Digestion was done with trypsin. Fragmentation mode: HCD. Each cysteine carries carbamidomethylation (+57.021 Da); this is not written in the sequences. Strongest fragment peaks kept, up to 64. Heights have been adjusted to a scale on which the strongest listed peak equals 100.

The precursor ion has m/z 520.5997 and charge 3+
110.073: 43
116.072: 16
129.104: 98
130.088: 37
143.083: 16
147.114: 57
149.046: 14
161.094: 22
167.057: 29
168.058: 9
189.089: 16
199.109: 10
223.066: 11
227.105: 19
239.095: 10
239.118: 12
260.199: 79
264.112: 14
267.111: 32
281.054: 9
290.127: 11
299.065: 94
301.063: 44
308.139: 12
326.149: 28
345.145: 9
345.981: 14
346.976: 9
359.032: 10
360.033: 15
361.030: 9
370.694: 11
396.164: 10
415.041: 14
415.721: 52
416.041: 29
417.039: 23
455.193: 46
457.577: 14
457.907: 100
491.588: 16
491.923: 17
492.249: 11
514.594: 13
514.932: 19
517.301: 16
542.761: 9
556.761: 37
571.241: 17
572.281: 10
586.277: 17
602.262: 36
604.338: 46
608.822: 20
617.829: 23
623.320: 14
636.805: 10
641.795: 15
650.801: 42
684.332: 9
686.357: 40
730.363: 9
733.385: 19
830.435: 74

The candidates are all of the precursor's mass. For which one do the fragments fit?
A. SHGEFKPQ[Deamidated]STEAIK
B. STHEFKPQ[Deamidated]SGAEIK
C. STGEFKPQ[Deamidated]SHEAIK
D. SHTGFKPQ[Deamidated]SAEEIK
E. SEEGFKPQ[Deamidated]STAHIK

B
Counting the matched b and y ions gives 3 for A, 16 for B, 5 for C, 6 for D and 3 for E.

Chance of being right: 0.99
Interpreted peaks: immonium H = 110.073, y1-H2O = 129.104, y1-NH3 = 130.088, y1 = 147.114, a2 = 161.094, b2 = 189.089, internal-PQ[Deamidated]-CO = 199.109, internal-PQ[Deamidated] = 227.105, internal-TH = 239.118, y2 = 260.199, internal-HE = 267.111, b3-H2O = 308.139, b3 = 326.149, internal-Q[Deamidated]SGA = 345.145, y8++ = 415.721, b4 = 455.193, y12+++ = 457.907, y13+++ = 491.588, y13+++ M+1 = 491.923, precursor-H2O+++ = 514.594, precursor-H2O+++ M+1 = 514.932, y5 = 517.301, internal-PQ[Deamidated]SGAE = 571.241, b11++ = 586.277, b5 = 602.262, y6 = 604.338, y11-H2O++ = 608.822, y11++ = 617.829, b12-H2O++ = 641.795, b12++ = 650.801, y12++ = 686.357, b6 = 730.363, y7 = 733.385, y8 = 830.435